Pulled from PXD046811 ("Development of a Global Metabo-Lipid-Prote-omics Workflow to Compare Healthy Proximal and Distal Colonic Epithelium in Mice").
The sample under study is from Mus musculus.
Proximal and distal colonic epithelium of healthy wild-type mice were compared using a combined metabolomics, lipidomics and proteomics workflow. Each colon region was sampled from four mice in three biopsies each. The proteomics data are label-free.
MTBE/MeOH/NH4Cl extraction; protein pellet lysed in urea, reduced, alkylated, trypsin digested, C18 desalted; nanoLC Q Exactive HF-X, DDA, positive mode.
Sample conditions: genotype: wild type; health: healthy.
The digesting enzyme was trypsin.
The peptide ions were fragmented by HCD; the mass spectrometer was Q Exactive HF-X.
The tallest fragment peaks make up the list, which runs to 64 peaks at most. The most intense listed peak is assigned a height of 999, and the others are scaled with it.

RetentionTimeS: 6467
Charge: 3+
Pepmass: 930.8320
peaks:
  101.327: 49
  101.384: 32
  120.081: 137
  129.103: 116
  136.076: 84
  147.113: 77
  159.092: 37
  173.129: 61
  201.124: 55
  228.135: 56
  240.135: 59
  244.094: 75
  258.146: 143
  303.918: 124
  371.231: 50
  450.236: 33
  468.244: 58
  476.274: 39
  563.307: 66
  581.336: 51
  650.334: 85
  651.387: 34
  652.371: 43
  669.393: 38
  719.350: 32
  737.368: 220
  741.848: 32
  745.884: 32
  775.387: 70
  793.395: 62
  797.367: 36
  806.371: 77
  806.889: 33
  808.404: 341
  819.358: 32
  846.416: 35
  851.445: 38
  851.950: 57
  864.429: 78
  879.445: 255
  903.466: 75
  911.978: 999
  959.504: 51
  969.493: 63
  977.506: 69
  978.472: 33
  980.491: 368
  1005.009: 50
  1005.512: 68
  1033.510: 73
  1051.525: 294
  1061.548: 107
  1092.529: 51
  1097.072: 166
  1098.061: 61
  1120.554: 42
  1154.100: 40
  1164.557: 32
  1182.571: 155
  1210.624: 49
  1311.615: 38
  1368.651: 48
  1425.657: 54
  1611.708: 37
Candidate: SLGLNLALADPPENDRLQILNEAWK
Posterior probability: 0.90
Not ruled out: none
Modifications: none; Molecular formula: C124H200N34O39; Theoretical neutral mass: 2789.4712 Da; Bond coverage: 10 of 24; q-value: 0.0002; Species: Mus musculus; Measured neutral mass: 2789.474 Da; Residues whose order the peaks leave open: S1-L2, N5-L6, P11-Q18, I19-W24
Assignments: y1-H2O (129.103), y1 (147.113), immonium W (159.092), a2 (173.129), b2 (201.124), b3-H2O (240.135), b3 (258.146), b4 (371.231), b5-NH3 (468.244), b6-NH3 (581.336), b7-H2O (651.387), b7-NH3 (652.371), b7 (669.393), y15-NH3++ (903.466), y15++ (911.978), b18++ (959.504), y16++ (969.493), y17++ (1005.009), y17++ isotope (1005.512), y18++ (1061.548), y19++ (1097.072), y21++ (1210.624)
Probable second peptide in the scan: EKLC[+57.0215]YVALDFENEMATAASSSSLEK [z=3] - y4 (476.274), y5 (563.307), y6 (650.334), y7 (737.368), b6 (793.395), y8 (808.404), b7 (864.429), y9 (879.445), y10 (980.491), y11 (1051.525), y12 (1182.571), y13 (1311.615), b11 (1368.651), y14 (1425.657)